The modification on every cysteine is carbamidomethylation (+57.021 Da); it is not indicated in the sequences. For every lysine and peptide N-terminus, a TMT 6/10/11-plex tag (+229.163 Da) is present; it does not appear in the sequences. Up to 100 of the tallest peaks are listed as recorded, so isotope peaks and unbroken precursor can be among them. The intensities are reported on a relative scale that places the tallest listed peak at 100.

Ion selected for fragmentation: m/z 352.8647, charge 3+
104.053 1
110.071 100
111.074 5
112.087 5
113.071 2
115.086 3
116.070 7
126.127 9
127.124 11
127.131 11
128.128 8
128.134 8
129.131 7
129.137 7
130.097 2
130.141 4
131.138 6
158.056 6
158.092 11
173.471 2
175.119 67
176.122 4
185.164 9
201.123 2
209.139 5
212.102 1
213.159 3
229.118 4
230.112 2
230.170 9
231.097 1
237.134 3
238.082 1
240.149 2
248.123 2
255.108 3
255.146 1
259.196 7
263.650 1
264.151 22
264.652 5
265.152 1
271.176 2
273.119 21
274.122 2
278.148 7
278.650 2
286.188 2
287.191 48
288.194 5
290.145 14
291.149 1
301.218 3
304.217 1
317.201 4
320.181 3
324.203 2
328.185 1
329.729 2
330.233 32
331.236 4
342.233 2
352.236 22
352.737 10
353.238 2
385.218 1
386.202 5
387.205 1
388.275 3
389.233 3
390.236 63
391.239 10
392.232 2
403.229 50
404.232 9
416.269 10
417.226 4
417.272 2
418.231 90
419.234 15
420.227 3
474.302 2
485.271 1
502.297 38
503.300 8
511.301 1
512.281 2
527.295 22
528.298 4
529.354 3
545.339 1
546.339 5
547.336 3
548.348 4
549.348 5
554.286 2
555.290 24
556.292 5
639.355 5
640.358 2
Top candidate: GMHVIDR
ID confidence: almost certain
Competing matches: none close
PTMs: only the fixed ones; Chemical formula: C42[13C]4H78N13[15N]O12S; Error: -2.5 ppm; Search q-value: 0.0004; From protein: Inosine/uridine-preferring nucleoside hydrolase domain-containing protein (CTHT_0060110, G0SEY2); Protein positions: 361-367; Species: Chaetomium thermophilum; Measured neutral mass: 1055.572 Da
Fragment ions: [(104.053, "Imm-M"), (110.071, "Imm-H"), (111.074, "Imm-H 13C"), (112.087, "Imm-R-17"), (126.127, "reporter ion"), (127.124, "reporter ion"), (127.131, "reporter ion"), (128.128, "reporter ion"), (128.134, "reporter ion"), (129.131, "reporter ion"), (129.137, "reporter ion"), (130.141, "reporter ion"), (131.138, "reporter ion"), (158.092, "y(1)-17"), (175.119, "y(1)"), (176.122, "y(1) 13C"), (185.164, "VI-28 internal"), (201.123, "ID-28 internal"), (209.139, "HV-28 internal"), (213.159, "VI internal"), (229.118, "ID internal"), (230.170, "cleaved tag"), (237.134, "HV internal"), (259.196, "a(1)"), (273.119, "y(2)-17"), (274.122, "y(2)-17 13C"), (278.148, "b(3)(2+)"), (278.650, "b(3)(2+) 13C"), (287.191, "b(1)"), (288.194, "b(1) 13C"), (290.145, "y(2)"), (291.149, "y(2) 13C"), (320.181, "y(5)(2+)"), (328.185, "VID internal"), (385.218, "y(3)-18"), (386.202, "y(3)-17"), (387.205, "y(3)-17 13C"), (390.236, "a(2)"), (391.239, "a(2) 13C"), (403.229, "y(3)"), (404.232, "y(3) 13C"), (418.231, "b(2)"), (419.234, "b(2) 13C"), (485.271, "y(4)-17"), (502.297, "y(4)"), (503.300, "y(4) 13C"), (527.295, "a(3)"), (528.298, "a(3) 13C"), (555.290, "b(3)"), (556.292, "b(3) 13C"), (639.355, "y(5)"), (640.358, "y(5) 13C")]

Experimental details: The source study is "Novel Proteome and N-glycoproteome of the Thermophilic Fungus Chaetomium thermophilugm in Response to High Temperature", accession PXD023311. Organism of origin: Thermochaetoides thermophila. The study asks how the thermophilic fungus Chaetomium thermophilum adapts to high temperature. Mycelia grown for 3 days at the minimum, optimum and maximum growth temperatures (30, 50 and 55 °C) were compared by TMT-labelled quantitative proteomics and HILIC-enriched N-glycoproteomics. Sample details: strain: CGMCC 3.17990; material: mycelium; medium: CCM medium; time: 3 days growth; temperature: 30, 50 and 55 °C mixed in one TMT set; fraction: 2. Proteins were digested with trypsin. Fragmentation: HCD; instrument: Q Exactive Plus.